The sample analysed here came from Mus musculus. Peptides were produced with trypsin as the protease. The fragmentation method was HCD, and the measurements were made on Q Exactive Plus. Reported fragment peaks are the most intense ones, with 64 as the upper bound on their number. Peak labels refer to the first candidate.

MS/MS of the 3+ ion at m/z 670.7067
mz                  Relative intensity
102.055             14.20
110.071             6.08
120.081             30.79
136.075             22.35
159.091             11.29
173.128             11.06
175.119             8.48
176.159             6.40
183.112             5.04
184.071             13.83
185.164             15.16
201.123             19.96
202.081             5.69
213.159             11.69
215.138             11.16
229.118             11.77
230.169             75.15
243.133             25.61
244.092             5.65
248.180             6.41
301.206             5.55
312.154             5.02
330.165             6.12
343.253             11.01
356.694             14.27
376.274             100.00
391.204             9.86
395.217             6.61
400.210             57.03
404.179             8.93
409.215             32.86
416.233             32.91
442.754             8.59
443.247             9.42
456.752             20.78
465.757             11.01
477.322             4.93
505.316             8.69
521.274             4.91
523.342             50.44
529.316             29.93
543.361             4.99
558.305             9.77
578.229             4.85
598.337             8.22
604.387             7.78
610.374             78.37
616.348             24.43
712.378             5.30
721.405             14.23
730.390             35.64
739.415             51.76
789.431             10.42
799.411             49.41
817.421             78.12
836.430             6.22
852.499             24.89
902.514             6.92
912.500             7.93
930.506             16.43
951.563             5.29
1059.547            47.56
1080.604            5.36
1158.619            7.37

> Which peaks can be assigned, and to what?
102.055: Imm-E, 120.081: Imm-F, 173.128: int LS-CO, 183.112: int LS-H2O, 184.071: int SN-H2O, 185.164: int VL-CO, 201.123: int LS, 202.081: int SN, 213.159: int VL, 215.138: int IE-CO, 229.118: int DL, 230.169: tag ion, 243.133: int IE, 301.206: b1, 312.154: int SIE-H2O, 330.165: int SIE, 376.274: y1, 416.233: b2, 523.342: y2, 529.316: b3, 598.337: b4-H2O, 610.374: y3, 616.348: b4, 712.378: b5-H2O, 721.405: y4-H2O, 730.390: b5, 739.415: y4, 789.431: y12-NH3(2+), 799.411: b6-H2O, 817.421: b6, 852.499: y5, 902.514: a7, 912.500: b7-H2O, 930.506: b7, 951.563: y6, 1059.547: b8, 1080.604: y7, 1158.619: b9

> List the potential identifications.
1) [TMT6plex]-ADLSNSIEVLESFK[TMT6plex] [0.99]

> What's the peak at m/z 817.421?
m/z 817.421 is due to b6, that is, the first 6 residues (ADLSNS), charge 1+.

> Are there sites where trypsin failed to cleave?
The peptide contains none.

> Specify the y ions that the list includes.
y1, y2, y3, y4, y5, y6 and y7.

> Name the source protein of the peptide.
Integrator complex subunit 10 (Ints10, Q8K2A7), residues 401 to 414.